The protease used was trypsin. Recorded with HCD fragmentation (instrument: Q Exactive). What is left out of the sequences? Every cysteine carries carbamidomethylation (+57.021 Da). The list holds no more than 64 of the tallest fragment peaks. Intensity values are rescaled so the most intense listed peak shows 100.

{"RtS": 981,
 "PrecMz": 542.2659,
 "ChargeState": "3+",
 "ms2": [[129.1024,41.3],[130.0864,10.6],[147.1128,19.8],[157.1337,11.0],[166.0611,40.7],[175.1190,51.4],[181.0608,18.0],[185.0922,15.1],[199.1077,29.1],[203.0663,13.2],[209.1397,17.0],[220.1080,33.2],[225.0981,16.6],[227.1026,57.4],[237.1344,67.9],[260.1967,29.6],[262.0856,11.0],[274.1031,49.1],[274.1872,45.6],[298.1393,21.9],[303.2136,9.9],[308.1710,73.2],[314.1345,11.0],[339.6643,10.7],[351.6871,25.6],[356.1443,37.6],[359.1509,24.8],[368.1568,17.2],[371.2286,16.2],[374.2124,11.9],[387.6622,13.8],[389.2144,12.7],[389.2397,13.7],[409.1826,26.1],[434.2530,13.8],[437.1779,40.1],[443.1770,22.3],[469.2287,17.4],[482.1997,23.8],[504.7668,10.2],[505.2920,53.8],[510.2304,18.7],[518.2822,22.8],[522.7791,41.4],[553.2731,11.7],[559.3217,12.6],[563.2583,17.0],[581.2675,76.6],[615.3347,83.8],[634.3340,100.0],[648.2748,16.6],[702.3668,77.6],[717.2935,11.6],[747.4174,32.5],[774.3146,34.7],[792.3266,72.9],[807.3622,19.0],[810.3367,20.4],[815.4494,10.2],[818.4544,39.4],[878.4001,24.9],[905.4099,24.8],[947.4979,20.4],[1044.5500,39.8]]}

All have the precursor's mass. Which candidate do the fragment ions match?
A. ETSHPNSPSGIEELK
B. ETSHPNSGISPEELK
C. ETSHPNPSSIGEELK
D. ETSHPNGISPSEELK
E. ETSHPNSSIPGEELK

B, peptide ETSHPNSGISPEELK. How many b and y ions match? 4 for A, 10 for B, 4 for C, 6 for D and 4 for E.

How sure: near certain
Peak annotations: 129.1024 [y1-H2O+], 130.0864 [y1-NH3+], 147.1128 [y1+], 260.1967 [y2+], 308.1710 [y5++], 314.1345 [internal SPE], 351.6871 [y6++], 356.1443 [internal PEE], 368.1568 [b7-H2O++], 371.2286 [y3-H2O+], 389.2397 [y3+], 437.1779 [b4-H2O+], 443.1770 [internal SPEE], 469.2287 [internal PEEL], 518.2822 [y4+], 615.3347 [y5+], 648.2748 [b6-H2O+], 702.3668 [y6+], 792.3266 [b8-H2O+], 810.3367 [b8+], 815.4494 [y7+], 905.4099 [b9-H2O+]